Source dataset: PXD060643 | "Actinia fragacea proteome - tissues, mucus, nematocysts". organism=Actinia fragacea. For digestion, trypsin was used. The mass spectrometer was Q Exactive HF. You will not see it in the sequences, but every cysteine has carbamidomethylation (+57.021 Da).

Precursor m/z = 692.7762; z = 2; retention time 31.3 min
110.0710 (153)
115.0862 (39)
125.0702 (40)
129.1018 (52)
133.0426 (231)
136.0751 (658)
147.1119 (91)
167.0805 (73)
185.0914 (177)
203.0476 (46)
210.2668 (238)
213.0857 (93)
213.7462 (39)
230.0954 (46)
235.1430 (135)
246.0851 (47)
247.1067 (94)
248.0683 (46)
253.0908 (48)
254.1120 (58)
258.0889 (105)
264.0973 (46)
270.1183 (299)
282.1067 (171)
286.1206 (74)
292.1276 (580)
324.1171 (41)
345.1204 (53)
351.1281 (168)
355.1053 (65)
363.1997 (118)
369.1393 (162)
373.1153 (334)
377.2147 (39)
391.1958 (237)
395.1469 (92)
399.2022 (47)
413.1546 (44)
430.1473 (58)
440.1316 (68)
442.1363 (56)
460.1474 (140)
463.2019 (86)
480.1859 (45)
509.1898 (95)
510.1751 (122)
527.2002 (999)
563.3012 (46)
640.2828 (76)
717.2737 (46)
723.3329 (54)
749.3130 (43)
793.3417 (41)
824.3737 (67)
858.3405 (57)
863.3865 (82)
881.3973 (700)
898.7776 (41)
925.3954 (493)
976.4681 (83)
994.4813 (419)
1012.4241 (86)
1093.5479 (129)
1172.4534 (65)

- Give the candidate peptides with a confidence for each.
    DPCSPGMLPCHN (confidence 99%)

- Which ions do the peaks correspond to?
  270.1183 y2, 430.1473 y3, 527.2002 y4, 640.2828 y5, 925.3954 y8, 463.2019 y8++, 1012.4241 y9, 1172.4534 y10, 213.0857 b2, 373.1153 b3, 460.1474 b4, 858.3405 b8, 253.0908 y2-NH3, 509.1898 y4-H2O, 510.1751 y4-NH3, 355.1053 b3-H2O, 442.1363 b4-H2O, 185.0914 a2, 345.1204 a3, 286.1206 internal PGM, 395.1469 internal PCH, 399.2022 internal PGML, 110.0710 imm. H, 133.0426 imm. C(cam)

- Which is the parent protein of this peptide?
  Small cysteine-rich protein 2-like (Ate-SCRiP, A0A3P8MJV5, Actinia tenebrosa), residues 67 to 78.